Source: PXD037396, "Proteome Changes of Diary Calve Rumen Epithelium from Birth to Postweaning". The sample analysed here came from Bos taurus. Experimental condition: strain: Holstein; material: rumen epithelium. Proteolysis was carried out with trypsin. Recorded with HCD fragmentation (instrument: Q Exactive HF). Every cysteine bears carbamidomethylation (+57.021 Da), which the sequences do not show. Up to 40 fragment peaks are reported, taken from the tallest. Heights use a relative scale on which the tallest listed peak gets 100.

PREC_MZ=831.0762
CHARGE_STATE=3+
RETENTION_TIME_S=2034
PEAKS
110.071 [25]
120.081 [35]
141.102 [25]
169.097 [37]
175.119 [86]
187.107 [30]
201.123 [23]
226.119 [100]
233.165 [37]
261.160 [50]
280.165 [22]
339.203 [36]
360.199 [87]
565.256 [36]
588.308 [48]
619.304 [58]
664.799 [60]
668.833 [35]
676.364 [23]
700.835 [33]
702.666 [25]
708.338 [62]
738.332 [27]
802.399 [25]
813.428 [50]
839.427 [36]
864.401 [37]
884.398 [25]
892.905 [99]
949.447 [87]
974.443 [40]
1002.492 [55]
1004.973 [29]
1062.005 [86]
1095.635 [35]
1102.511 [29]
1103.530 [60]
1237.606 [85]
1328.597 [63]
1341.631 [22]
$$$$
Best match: LSPAPQLGPSSDTHTYYSESVVR
P(correct): 99%
PTMs: none
Calculated monoisotopic mass: 2490.2027 Da
Precursor mass error: +1.6 ppm
Bond coverage: 11 of 22
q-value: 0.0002
Protein: Sad1 and UNC84 domain containing 2 (SUN2, F6PTU3)
Organism: Bos taurus
Observed mass: 2490.207 Da
Order taken from the database: L1-S2, P3-A4, P5-Q6, P9-D12, T13-H14, S18-V22
Explained peaks: 892.905 y16^2+; 949.447 y17^2+; 175.119 y1; 1062.005 y19^2+; 1103.530 y9; 1002.492 y8; 864.401 y15^2+; 339.203 int PQL; 839.427 y7; 1004.973 y18-17^2+; 110.071 imm H; 884.398 y16-17^2+; 201.123 b2; 676.364 y6; 280.165 b3-18; 1341.631 y11